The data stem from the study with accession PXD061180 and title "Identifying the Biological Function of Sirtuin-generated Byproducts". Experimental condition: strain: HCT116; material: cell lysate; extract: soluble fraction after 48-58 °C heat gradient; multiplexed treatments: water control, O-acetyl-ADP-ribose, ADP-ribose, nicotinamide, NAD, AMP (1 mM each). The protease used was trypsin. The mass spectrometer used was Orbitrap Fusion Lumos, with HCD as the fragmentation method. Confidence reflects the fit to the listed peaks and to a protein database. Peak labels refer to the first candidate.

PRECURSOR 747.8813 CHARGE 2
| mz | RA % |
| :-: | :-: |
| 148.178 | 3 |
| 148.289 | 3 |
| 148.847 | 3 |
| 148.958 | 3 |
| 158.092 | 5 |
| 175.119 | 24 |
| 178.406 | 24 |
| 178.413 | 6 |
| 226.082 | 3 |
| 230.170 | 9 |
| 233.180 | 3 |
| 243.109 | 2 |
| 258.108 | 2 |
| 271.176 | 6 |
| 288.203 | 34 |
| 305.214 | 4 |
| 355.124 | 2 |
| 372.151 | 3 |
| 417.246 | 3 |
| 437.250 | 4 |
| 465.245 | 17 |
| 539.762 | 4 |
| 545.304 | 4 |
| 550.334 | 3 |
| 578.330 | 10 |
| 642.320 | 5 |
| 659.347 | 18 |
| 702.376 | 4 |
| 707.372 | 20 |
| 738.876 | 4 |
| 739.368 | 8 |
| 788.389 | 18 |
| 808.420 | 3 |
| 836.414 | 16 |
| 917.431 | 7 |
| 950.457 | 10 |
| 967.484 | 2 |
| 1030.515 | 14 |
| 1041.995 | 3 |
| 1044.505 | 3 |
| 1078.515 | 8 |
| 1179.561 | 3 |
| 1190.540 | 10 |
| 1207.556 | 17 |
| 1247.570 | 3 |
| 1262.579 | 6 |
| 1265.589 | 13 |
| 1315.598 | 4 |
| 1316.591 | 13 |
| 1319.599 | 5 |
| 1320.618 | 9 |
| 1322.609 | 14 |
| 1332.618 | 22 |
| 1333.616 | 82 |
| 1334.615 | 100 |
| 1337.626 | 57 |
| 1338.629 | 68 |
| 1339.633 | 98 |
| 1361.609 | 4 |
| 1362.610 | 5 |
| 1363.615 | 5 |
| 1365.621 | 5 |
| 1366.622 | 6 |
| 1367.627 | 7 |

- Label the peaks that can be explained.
  288.203: y(2)
175.119: y(1)
707.372: b(3)
659.347: y(5)
788.389: y(6)
1207.556: b(7)
465.245: b(1)
836.414: b(4)
1030.515: y(8)
1190.540: b(7)-NH3
950.457: b(5)
578.330: b(2)
1078.515: b(6)
739.368: p-NH3++
917.431: y(7)
271.176: y(2)-NH3
158.092: y(1)-NH3
642.320: y(5)-NH3
738.876: p-H2O++
545.304: y(4)
437.250: a(1)
305.214: tag ion
1179.561: a(7)
550.334: a(2)
808.420: a(4)
372.151: internal ENQ
417.246: y(3)

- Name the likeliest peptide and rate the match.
    [TMTpro]-C[Carbamidomethyl]LEENQELR [almost certain]

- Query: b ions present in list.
  b1, b2, b3, b4, b5, b6 and b7.

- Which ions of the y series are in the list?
  y1, y2, y3, y4, y5, y6, y7 and y8.